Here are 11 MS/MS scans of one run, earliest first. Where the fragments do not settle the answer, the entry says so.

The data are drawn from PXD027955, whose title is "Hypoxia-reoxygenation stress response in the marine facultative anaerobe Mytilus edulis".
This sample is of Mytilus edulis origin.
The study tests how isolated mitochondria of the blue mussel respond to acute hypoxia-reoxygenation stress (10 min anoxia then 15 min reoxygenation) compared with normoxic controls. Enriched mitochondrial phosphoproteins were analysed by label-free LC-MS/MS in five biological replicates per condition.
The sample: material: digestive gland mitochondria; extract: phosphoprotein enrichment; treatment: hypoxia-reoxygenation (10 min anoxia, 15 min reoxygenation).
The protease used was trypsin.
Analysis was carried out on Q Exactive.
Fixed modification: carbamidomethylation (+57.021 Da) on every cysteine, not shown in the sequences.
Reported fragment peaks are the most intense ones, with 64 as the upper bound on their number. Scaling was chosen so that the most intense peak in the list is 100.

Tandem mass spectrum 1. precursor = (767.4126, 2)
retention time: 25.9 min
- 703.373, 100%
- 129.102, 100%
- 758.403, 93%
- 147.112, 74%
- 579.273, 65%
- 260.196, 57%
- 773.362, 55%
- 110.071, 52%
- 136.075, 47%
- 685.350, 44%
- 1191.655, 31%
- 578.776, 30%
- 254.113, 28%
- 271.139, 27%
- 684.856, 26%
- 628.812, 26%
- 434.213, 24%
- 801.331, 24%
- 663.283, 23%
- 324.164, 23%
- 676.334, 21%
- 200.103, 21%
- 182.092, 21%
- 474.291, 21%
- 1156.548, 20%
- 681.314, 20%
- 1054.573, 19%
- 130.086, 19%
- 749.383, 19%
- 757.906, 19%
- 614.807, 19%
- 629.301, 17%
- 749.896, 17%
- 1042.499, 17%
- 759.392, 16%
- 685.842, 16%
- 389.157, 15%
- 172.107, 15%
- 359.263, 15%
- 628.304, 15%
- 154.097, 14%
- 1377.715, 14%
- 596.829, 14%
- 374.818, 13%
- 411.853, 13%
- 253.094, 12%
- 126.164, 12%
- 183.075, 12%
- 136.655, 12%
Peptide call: QAAAHSDHLKDVLK isolated at M+1 [almost certain, 99%]
Modifications: none; Elemental formula: C66H109N21O21; Cleavages seen: 8 of 13; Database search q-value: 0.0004; Measured neutral mass: 1532.811 Da (M+1 peak)
Identified fragments:
129.10 y1-H2O
758.40 precursor-NH3(2+)
147.11 y1
579.27 b11-NH3(2+)
260.20 y2
110.07 H immonium
685.35 b13-NH3(2+)
1191.66 y10
578.78 b11-H2O(2+)
254.11 b3-NH3
271.14 b3
684.86 b13-H2O(2+)
628.81 b12-NH3(2+)
801.33 b8-NH3
663.28 b7-H2O
324.16 b4-H2O
200.10 b2
182.09 b2-H2O
474.29 y4
1156.55 b11-H2O
1054.57 y9
130.09 y1-NH3
757.91 precursor-H2O(2+)
1042.50 b10-NH3
172.11 a2
359.26 y3
628.30 b12-H2O(2+)
253.09 DH internal
183.08 b2-NH3

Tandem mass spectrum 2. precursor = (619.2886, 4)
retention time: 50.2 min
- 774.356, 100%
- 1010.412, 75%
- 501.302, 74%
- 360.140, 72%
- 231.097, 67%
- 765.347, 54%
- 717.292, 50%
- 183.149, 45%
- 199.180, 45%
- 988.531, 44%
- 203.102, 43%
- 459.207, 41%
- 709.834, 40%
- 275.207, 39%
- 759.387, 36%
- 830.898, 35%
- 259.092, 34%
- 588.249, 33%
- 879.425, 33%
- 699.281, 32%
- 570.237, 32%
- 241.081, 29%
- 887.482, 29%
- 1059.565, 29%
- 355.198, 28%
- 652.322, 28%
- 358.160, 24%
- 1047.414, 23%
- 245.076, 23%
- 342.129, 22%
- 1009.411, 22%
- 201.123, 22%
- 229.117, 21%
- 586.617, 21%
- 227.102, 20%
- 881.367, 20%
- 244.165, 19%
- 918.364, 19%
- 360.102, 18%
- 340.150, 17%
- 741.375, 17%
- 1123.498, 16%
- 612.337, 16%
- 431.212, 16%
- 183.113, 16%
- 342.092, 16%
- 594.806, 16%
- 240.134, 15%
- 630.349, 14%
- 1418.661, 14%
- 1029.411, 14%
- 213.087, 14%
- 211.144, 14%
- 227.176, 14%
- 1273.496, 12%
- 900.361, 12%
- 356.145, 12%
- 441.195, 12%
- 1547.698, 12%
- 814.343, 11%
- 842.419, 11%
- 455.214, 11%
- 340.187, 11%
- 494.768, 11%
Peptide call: none found
Measured neutral mass: 2473.125 Da

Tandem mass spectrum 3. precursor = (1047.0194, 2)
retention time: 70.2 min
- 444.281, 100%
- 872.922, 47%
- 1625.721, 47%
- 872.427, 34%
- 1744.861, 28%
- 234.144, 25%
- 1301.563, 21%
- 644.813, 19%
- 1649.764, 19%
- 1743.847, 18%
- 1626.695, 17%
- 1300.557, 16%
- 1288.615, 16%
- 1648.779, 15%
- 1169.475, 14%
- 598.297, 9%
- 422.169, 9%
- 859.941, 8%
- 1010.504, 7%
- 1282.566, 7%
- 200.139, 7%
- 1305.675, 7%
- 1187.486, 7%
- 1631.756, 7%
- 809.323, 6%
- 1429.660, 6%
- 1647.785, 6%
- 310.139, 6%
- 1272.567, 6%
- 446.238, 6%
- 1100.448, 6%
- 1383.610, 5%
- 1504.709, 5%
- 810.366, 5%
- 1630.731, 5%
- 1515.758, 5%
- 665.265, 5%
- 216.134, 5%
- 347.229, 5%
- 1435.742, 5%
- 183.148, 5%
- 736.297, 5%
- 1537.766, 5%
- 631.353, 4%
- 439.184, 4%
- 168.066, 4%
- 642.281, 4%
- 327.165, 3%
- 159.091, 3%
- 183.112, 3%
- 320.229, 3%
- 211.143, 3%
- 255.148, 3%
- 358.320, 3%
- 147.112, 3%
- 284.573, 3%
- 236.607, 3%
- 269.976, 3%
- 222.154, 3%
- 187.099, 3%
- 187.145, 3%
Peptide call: GYKPPDEGPSEYQSIPLSK isolated at M+1 [highly likely, 90%]
Modifications: none; Elemental formula: C94H142N22O32; Cleavages seen: 7 of 18; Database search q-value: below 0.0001; Measured neutral mass: 2092.024 Da (M+1 peak)
Identified fragments:
444.28 y4
872.92 y16(2+) 13C
872.43 y16(2+)
1744.86 y16 13C
234.14 y2
644.81 y12-NH3(2+)
1743.85 y16
1305.68 y12
310.14 PPD internal
446.24 b4
1630.73 b15-H2O
216.13 y2-H2O
347.23 y3
439.18 PPDE internal
147.11 y1

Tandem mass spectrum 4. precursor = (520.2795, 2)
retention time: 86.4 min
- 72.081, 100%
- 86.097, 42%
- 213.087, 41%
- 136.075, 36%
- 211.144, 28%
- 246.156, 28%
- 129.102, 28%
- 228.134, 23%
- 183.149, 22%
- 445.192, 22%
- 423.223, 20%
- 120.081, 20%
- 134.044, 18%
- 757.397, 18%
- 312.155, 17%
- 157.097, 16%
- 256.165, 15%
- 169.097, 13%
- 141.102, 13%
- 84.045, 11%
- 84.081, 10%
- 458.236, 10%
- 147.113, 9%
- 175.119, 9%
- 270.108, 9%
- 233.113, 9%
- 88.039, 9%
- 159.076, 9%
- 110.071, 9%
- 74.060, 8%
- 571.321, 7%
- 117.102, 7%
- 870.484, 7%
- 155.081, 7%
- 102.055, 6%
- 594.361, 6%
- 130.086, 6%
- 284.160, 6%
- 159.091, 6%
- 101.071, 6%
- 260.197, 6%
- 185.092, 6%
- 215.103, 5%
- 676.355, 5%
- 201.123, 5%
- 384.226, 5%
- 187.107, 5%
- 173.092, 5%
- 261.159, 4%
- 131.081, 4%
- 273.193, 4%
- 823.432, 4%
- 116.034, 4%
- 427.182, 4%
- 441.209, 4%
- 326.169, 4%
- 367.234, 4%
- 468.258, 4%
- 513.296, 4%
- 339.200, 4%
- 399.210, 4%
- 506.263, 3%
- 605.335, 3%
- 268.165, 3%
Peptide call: GVVQPLPDVD isolated at M+1 [almost certain, 99%]
Modifications: none; Elemental formula: C46H75N11O16; Cleavages seen: 6 of 9; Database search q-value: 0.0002; Measured neutral mass: 1038.544 Da (M+1 peak)
Identified fragments:
72.08 V immonium
86.10 L/I immonium
129.10 a2
445.19 y4
423.22 PLPD internal
134.04 y1
312.16 PDV internal
157.10 b2
256.17 b3
84.05 Q-NH3 immonium
233.11 y2
88.04 D immonium
594.36 b6
101.07 Q immonium
215.10 y2-H2O
384.23 b4
116.03 y1-H2O
427.18 y4-H2O
326.17 LPD internal
339.20 QPL internal

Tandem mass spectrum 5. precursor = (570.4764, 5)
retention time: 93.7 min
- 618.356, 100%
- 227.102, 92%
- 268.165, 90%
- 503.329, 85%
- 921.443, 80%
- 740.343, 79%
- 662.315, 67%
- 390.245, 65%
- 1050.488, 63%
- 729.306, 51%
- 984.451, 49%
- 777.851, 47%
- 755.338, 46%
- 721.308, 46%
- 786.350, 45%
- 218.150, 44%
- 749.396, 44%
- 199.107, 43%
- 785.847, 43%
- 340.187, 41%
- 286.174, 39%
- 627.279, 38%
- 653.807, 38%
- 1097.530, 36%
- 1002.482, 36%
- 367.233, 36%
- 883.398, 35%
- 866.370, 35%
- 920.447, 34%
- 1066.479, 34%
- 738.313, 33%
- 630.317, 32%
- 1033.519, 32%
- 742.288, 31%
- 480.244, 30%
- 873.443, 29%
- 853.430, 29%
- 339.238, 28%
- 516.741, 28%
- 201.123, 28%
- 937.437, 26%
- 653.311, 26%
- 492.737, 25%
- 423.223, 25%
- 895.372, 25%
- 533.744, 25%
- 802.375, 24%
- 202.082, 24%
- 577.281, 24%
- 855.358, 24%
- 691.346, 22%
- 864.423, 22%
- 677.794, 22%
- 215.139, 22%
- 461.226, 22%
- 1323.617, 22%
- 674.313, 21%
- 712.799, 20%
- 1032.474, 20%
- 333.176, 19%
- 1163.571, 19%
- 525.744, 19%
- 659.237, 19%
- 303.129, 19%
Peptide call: ISNTLM(+15.99)HVFHSDGDLIEGDMDLSKR isolated at M+2 [highly likely, 85%]; or something unlisted [less likely, 15%]
Modifications: oxidation on M6; Elemental formula: C120H192N34O42S2; Cleavages seen: 10 of 24; Measured neutral mass: 2847.346 Da (M+2 peak)
Identified fragments:
618.36 y5
503.33 y4
921.44 y8
390.25 y3
1050.49 y9
786.35 b14(2+) 13C
749.40 y6
785.85 b14(2+)
630.32 y11-NH3(2+)
516.74 y9-H2O(2+)
201.12 b2
864.42 y7
461.23 y8(2+)
1323.62 y23(2+)
1032.47 y9-H2O
1163.57 y10
525.74 y9(2+)
303.13 SNT internal

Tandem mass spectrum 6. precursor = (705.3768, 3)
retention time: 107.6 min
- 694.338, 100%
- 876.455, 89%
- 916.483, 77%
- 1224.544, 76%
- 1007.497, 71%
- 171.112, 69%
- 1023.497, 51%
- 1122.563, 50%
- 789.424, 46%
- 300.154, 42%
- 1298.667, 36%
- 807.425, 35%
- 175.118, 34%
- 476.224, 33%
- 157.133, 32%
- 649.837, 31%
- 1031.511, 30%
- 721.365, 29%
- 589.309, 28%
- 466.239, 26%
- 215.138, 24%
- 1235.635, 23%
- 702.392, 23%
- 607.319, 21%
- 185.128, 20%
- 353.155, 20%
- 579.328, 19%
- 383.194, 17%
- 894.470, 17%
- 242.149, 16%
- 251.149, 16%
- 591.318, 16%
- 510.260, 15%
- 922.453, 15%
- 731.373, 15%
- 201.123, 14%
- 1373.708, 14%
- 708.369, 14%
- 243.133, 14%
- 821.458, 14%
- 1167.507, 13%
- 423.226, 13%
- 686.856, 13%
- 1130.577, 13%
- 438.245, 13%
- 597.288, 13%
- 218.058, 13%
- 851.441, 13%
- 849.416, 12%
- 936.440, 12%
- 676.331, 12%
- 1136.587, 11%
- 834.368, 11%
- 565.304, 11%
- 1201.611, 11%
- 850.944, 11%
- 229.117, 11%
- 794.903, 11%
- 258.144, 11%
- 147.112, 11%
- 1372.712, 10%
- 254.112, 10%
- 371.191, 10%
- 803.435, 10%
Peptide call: AVEIISQHLVTDLPSSFEK isolated at M+1 [highly likely, 95%]
Modifications: none; Elemental formula: C95H153N23O31; Cleavages seen: 14 of 18; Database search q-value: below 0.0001; Measured neutral mass: 2113.109 Da (M+1 peak)
Identified fragments:
694.34 y6
171.11 b2
1023.50 y9
1122.56 y10
789.42 y7-H2O
300.15 b3
807.43 y7
466.24 ISQH internal
1235.64 y11
353.16 SQH internal
510.26 y4
922.45 y8
1373.71 y12 13C
423.23 y3
686.86 y12(2+)
597.29 y5
851.44 y15(2+) 13C
676.33 y6-H2O
850.94 y15(2+)
258.14 y2-H2O
147.11 y1
1372.71 y12

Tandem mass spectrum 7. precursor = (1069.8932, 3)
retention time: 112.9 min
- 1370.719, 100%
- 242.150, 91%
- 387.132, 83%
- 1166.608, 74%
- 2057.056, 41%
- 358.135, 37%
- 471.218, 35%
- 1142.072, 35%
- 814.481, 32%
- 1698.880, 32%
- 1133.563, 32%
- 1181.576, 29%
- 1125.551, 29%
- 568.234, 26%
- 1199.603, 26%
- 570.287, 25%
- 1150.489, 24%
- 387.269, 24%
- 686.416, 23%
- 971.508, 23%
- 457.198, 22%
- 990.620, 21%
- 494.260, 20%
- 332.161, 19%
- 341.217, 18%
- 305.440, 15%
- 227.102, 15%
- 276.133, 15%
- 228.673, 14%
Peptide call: IQVNDQIIQVDNQSLQGFTNHQAVEVLR isolated at M+1 [highly likely, 90%]
Modifications: none; Elemental formula: C138H224N42O46; Cleavages seen: 10 of 27; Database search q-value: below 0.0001; Measured neutral mass: 3206.658 Da (M+1 peak)
Identified fragments:
1370.72 y12
242.15 b2
1166.61 y10
358.14 NDQ internal
471.22 NDQI internal
1142.07 y20(2+)
814.48 y7
1698.88 y15
1133.56 y20-NH3(2+)
570.29 b5
387.27 y3
686.42 y6
341.22 b3

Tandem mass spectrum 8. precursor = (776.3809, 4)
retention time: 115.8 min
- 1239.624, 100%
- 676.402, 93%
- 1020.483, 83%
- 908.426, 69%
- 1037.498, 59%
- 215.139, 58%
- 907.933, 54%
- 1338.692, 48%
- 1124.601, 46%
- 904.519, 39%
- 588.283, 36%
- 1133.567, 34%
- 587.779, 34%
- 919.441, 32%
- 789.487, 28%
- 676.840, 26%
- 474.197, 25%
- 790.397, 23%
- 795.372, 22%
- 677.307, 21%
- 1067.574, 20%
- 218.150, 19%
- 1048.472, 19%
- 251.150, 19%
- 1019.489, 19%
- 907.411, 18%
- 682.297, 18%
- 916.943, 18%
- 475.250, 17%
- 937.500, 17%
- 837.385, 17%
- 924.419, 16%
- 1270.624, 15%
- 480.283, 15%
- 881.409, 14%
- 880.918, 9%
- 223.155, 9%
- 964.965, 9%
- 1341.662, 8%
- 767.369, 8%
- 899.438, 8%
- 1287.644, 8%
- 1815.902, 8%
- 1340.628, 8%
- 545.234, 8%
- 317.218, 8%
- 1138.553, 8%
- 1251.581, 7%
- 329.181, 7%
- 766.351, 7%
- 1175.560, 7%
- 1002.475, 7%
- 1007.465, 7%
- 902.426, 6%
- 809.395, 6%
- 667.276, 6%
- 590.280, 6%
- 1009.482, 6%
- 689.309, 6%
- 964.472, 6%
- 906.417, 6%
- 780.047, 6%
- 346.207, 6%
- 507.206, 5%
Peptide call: KMDEYVASLHLPNFDAHLTELSDEQAK isolated at M+1 [highly likely, 90%]; or KMDEYVASLHLPN(+0.98)FDAHLTELSDEQAK [less likely, 5%]
Modifications: none; Elemental formula: C136H209N35O46S; Cleavages seen: 18 of 26; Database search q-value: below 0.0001; Measured neutral mass: 3101.494 Da (M+1 peak)
Identified fragments, assuming the first:
1020.48 y9
1037.50 b9
907.93 y16(2+)
588.28 b10(2+) 13C
1133.57 y10
587.78 b10(2+)
919.44 y8
474.20 PNFD internal
790.40 y7
677.31 y6
218.15 y2
1019.49 b9-H2O
682.30 PNFDAH internal
475.25 y4
837.39 b7
924.42 b8
1270.62 y11
880.92 b15(2+)
964.97 y17(2+) 13C
1341.66 y12
1287.64 b11
545.23 PNFDA internal
329.18 y3-NH3
766.35 b6
1002.48 y9-H2O
667.28 b5
590.28 y5
964.47 y17(2+)
906.42 b8-H2O
346.21 y3
507.21 DEYV internal

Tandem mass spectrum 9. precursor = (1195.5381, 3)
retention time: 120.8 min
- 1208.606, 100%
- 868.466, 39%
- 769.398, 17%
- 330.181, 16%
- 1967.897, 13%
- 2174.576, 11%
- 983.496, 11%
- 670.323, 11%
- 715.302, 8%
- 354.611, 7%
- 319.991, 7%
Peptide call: ISFYMTNYGEEGTHIGSAAACDPQDVVFGQYR isolated at M+1 [about even, 60%]; or something unlisted [about even, 40%]
Measured neutral mass: 3583.592 Da (M+1 peak)
Identified fragments:
1208.61 y10
868.47 y7
769.40 y6
330.18 b3-H2O
983.50 y8
670.32 y5

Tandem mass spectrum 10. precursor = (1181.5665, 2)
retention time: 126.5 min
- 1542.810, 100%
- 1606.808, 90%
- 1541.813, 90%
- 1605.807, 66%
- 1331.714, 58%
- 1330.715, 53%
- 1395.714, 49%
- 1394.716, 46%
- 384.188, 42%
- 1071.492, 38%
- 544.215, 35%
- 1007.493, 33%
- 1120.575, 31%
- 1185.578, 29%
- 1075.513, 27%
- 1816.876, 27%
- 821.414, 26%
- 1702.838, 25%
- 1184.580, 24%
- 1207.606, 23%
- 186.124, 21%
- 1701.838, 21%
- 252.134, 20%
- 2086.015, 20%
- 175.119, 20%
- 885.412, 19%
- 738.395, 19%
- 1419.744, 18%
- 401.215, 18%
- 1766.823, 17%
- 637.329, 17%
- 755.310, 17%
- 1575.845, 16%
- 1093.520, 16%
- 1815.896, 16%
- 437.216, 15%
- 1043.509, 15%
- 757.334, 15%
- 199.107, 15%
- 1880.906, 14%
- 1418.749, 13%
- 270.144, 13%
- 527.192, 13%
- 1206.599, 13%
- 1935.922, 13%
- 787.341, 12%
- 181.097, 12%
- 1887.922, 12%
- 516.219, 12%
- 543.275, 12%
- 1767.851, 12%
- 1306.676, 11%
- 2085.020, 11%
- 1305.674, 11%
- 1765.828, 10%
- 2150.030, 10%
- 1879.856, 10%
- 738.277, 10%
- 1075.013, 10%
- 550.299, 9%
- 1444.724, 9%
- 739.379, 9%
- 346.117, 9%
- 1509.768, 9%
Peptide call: NVPTANCPNPILWM(+15.99)TSLFDR [almost certain, 99%]
Modifications: oxidation on M14; Elemental formula: C104H160N28O31S2; Cleavages seen: 12 of 19; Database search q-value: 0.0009; Measured neutral mass: 2361.118 Da
Identified fragments:
1542.81 y13-CH4SO 13C
1606.81 y13 13C
1541.81 y13-CH4SO
1605.81 y13
1331.71 y11-CH4SO 13C
1330.72 y11-CH4SO
1395.71 y11 13C
1394.72 y11
384.19 PTAN internal
1071.49 y8
544.22 PTANC internal
1007.49 y8-CH4SO
1120.58 y9-CH4SO
1185.58 y9 13C
821.41 y7-CH4SO
1702.84 y14-CH4SO 13C
1184.58 y9
186.12 a2
1701.84 y14-CH4SO
252.13 PTA-H2O internal
2086.02 y18-CH4SO 13C
175.12 y1
885.41 y7
1766.82 y14 13C
637.33 y5
437.22 y3
757.33 b7
270.14 PTA internal
2085.02 y18-CH4SO
1765.83 y14
1879.86 y15
1075.01 y18(2+)
550.30 y4
346.12 ANC internal

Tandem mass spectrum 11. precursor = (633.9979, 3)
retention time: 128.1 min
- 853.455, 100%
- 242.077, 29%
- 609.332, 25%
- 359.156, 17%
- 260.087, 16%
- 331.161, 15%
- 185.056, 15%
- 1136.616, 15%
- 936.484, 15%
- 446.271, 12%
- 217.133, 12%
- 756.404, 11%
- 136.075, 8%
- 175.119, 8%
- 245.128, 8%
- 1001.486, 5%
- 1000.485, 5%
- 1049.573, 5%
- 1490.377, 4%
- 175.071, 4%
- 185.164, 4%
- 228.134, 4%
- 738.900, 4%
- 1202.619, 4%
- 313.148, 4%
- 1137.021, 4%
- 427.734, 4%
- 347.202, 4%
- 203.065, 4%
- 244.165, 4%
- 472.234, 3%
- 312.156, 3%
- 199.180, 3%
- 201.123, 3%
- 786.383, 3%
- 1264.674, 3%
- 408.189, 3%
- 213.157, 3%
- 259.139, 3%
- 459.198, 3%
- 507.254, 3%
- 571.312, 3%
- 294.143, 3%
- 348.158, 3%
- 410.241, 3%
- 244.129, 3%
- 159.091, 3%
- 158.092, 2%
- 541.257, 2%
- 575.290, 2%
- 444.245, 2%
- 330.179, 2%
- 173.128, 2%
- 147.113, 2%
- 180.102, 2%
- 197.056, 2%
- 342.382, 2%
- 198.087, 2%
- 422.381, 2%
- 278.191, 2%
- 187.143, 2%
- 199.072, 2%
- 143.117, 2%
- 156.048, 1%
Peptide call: DSGVIVQSLM(+15.99)PFYVATR isolated at M+1 [almost certain, 99%]
Modifications: oxidation on M10; Elemental formula: C85H135N21O26S; Cleavages seen: 13 of 16; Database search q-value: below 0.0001; Measured neutral mass: 1898.972 Da (M+1 peak)
Identified fragments:
853.46 y7
242.08 b3-H2O
609.33 y5
359.16 b4
260.09 b3
331.16 a4
185.06 b2-H2O
936.48 y8-CH4SO
446.27 y4
217.13 PF-CO internal
756.40 y6
136.08 Y immonium
175.12 y1
245.13 PF internal
1001.49 y8 13C
1000.49 y8
1049.57 y9-CH4SO
175.07 a2
185.16 VI-CO internal
228.13 VQ internal
347.20 y3
203.07 b2
472.23 b5
201.12 SL internal
786.38 b8
408.19 PFY internal
213.16 VI internal
259.14 y2-NH3
571.31 b6
348.16 SLM(+15.99) internal
244.13 SGV internal
158.09 y1-NH3
444.25 a5
330.18 y3-NH3
173.13 SL-CO internal